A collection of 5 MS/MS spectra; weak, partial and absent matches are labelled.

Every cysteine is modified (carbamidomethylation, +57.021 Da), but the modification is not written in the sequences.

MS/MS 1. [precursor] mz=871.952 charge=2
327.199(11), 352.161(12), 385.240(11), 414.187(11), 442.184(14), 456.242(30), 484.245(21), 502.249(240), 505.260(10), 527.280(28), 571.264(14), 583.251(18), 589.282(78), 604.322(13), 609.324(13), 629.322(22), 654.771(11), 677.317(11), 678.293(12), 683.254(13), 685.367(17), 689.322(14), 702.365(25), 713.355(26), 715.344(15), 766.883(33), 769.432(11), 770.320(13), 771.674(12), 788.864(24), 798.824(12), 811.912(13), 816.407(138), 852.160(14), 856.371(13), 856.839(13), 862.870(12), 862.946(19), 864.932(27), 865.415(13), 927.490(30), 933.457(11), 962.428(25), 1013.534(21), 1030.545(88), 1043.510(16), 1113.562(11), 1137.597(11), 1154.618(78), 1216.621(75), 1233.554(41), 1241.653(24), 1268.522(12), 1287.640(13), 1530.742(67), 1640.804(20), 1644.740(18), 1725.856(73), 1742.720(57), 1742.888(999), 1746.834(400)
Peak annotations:
y4: 502.249
y5 +S: 589.282
y6 +L: 702.365
y7 +N: 816.407
y8 +K[hydroxyisobutyryl]: 1030.545
y9 +W: 1216.621
y10 +A: 1287.640
y12 +NE: 1530.742
b3 +LVN: 327.199
b4 +E: 456.242
b5 +A: 527.280
b6 +W: 713.355
b7 +K[hydroxyisobutyryl]: 927.490
b9 +NL: 1154.618
b10 +S: 1241.653
y4-H2O: 484.245
y5-H2O: 571.264
b9-NH3: 1137.597
a6: 685.367
p-H2O²⁺: 862.946
p: 1742.888
Rank 1: LVNEAWK[hydroxyisobutyryl]NLSPEEK [90%]
Monoisotopic mass: 1741.8887 Da; Protein match: Transcription factor A, mitochondrial (Tfam, P40630); Position in protein: 183-196

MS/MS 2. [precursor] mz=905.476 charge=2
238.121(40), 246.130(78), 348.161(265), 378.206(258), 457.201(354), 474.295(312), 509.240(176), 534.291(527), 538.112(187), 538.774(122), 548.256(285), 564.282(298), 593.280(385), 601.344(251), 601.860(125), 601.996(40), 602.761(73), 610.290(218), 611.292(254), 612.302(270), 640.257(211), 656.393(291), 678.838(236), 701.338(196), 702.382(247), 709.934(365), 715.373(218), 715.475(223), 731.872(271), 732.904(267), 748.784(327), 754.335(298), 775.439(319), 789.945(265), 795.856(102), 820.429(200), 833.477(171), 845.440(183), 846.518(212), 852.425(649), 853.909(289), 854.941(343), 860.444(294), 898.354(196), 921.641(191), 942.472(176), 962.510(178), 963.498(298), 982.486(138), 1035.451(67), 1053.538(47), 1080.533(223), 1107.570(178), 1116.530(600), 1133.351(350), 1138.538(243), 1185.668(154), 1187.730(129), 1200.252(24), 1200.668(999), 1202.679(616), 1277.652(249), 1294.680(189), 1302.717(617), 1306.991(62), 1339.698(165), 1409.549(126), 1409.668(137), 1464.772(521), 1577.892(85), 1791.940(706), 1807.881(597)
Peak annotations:
y5: 715.475
y6 +M: 846.518
y9 +PQE: 1200.668
y11 +YT: 1464.772
y11²⁺: 732.904
y12 +L: 1577.892
y13²⁺ +M: 854.941
b4: 509.240
b5 +T: 610.290
b10²⁺: 612.302
Rank 1: TMLYTPQEMKQIIK[hydroxyisobutyryl] [70%]; or TMLYTPQEMK[hydroxyisobutyryl]QIIK [20%]
These differ only in where the modification sits.
Protein match: RuvB-like 1 (Ruvbl1, P60122); Position in protein: 363-376

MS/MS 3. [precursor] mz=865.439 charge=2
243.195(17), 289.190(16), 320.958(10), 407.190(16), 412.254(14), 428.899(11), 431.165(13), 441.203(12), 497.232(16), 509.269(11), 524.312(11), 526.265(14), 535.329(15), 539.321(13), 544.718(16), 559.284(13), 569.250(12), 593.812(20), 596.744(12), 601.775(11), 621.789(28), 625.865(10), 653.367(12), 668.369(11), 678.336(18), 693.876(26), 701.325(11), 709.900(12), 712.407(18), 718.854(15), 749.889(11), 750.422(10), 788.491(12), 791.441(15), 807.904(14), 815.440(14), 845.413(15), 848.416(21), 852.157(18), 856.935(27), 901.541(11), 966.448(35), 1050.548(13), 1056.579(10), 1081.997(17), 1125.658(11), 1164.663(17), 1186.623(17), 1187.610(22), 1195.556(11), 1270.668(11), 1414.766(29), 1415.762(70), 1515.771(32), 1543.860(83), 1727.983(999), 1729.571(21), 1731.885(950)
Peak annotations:
y9: 1186.623
y9²⁺: 593.812
y11²⁺ +SL: 693.876
y12 +E: 1515.771
y12-NH3²⁺: 749.889
p-NH3²⁺: 856.935
Rank 1: DVESLMEKHSVLEK[hydroxyisobutyryl] [20%]; or DVESLMEK[hydroxyisobutyryl]HSVLEK [15%]
These differ only in where the modification sits.

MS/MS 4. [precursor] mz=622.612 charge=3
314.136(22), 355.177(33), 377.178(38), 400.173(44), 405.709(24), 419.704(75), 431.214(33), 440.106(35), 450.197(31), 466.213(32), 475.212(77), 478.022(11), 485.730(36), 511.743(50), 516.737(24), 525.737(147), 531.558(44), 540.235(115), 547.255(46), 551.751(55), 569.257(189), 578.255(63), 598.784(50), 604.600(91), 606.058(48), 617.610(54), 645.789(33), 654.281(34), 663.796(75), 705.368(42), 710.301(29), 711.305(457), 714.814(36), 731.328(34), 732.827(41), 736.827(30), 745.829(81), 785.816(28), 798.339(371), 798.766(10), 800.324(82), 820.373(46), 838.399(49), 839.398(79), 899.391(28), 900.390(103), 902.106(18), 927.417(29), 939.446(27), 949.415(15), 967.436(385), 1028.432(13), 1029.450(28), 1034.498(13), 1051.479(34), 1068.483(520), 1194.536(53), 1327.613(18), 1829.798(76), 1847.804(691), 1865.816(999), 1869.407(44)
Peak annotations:
y3 +DSR: 377.178
y4 +Y: 540.235
y5 +N: 654.281
y6 +G: 711.305
y7 +S: 798.339
y8 +T: 899.391
y8²⁺: 450.197
y9 +E: 1028.432
b5²⁺: 355.177
b6 +E: 838.399
b6²⁺: 419.704
b7 +E: 967.436
b8 +T: 1068.483
b9²⁺ +S: 578.255
b11²⁺ +GN: 663.796
b6-H2O: 820.373
b7-H2O: 949.415
b7-H2O²⁺: 475.212
b8-H2O²⁺: 525.737
b9-H2O²⁺: 569.257
b10-H2O: 1194.536
b12-NH3²⁺: 736.827
a7: 939.446
p: 1865.816
Rank 1: LHDEK[hydroxyisobutyryl]EETSGNYDSR [90%]
Monoisotopic mass: 1864.8075 Da; Protein match: Protein diaphanous homolog 1 (Diaph1, O08808); Position in protein: 189-203

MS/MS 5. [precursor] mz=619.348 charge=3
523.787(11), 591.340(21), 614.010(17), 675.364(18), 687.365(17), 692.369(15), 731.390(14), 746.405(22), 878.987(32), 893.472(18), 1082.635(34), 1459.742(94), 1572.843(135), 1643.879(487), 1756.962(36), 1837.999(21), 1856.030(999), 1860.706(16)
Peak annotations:
y6: 675.364
y7 +A: 746.405
y8 +F: 893.472
y12: 1459.742
y13 +L: 1572.843
y14 +A: 1643.879
y15 +L: 1756.962
y15²⁺: 878.987
b10²⁺: 591.340
p: 1856.030
Rank 1: VLALSQHK[hydroxyisobutyryl]FASNVVEK [35%]

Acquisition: Material from Mus musculus was analysed. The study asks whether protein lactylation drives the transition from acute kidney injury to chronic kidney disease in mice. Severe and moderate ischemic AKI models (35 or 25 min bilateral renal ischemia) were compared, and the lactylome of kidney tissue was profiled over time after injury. The proteins had been digested by trypsin. The peptides were measured on timsTOF Pro. Fragment peaks have been charge-reduced to 1+ wherever their charge could be determined.